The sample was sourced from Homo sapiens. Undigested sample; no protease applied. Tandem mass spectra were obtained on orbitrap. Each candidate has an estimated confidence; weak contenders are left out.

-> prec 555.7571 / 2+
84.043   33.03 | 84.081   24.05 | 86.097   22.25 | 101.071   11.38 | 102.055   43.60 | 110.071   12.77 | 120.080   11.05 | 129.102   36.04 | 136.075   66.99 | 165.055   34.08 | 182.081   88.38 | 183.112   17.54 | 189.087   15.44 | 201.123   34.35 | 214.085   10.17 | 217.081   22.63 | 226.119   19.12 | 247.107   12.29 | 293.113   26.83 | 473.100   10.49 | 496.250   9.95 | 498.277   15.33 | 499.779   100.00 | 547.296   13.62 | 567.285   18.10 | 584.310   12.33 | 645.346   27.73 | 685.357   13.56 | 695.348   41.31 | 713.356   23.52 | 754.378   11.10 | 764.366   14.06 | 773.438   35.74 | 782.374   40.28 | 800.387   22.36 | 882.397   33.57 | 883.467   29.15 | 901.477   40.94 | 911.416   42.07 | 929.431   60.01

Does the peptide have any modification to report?
No, nothing to report.

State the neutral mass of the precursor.
Neutral mass = 2 × (m/z − 1.00728) = 1109.500 Da.

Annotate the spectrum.
y1: 182.081
Imm-Y: 136.075
b8: 929.431
a1: 102.055
b8-18: 911.416
b6-18: 695.348
b7-18: 782.374
a2: 201.123
y7: 882.397
Imm-E-18: 84.043
y2-18: 293.113
b6: 713.356
internal-SE: 217.081
b7: 800.387
b5-18: 567.285
internal-SE-28: 189.087
a6: 685.357
Imm-Q: 101.071
b4-18: 496.250

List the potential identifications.
EVERAQSEY - 99%

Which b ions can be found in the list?
b6, b7 and b8.